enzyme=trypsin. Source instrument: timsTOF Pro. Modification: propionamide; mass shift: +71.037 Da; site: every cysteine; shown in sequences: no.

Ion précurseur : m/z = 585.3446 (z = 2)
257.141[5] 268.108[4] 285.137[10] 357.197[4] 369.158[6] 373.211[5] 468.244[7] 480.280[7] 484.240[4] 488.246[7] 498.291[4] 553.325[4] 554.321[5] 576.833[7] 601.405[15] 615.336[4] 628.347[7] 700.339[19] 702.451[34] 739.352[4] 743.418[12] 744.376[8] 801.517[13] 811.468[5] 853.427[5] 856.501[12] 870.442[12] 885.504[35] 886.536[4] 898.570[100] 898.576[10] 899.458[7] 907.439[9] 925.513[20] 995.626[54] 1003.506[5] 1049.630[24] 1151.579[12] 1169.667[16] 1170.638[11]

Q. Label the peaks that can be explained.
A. b3 369.158, int(PVTTV) 498.291, y5 601.405, y6 702.451, y7 801.517, y8 898.570, y9 995.626, precursor 1169.667

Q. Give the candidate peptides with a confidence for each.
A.
* CPPVTTVLIR - almost certain

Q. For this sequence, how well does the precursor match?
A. That is an error of +9.3 ppm, since the calculated m/z is 585.3392.

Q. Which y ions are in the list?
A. y5, y6, y7, y8 and y9.

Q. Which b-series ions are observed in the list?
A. b3.

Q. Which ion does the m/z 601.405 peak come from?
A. The annotation at m/z 601.405 is y5, which stands for the last 5 residues (TVLIR), charge 1+.